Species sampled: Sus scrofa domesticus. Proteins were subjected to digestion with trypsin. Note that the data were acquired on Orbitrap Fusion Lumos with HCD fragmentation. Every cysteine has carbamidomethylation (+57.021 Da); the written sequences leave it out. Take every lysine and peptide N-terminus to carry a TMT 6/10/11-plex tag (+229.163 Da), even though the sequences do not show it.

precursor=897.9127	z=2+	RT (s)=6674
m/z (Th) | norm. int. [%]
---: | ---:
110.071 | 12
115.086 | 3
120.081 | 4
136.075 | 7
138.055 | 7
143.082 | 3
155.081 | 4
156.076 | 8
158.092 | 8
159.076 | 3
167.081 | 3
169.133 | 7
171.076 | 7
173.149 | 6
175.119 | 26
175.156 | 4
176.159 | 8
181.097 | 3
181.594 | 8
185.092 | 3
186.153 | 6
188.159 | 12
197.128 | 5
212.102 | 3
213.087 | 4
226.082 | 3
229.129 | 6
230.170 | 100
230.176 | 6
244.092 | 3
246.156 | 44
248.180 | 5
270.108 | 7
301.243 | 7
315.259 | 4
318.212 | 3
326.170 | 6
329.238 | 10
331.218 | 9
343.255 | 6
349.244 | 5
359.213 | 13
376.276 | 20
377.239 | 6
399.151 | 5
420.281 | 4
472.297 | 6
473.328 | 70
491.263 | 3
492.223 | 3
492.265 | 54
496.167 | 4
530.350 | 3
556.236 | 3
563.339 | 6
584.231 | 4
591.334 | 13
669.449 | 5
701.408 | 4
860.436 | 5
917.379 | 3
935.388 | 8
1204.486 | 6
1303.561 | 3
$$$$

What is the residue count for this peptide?
Number of residues: 14.

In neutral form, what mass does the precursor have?
Subtract 1.00728 from the m/z and multiply the result by 2: 1793.811 Da.

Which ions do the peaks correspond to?
imm F: 120.081
y1-NH3: 158.092
y1: 175.119
y2-NH3: 229.129
tag ion: 230.170
y2: 246.156
internal PGD: 270.108
a1: 349.244
b1: 377.239
internal PGDE: 399.151
y4: 492.223
b2: 492.265
a3: 563.339
internal PGDENA: 584.231
b3: 591.334
b6: 860.436
y8-H2O: 917.379
y8: 935.388
y11: 1204.486
y12: 1303.561

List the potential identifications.
FDVPGDENAEMDAR
How sure: 99%

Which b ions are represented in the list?
b1, b2, b3 and b6.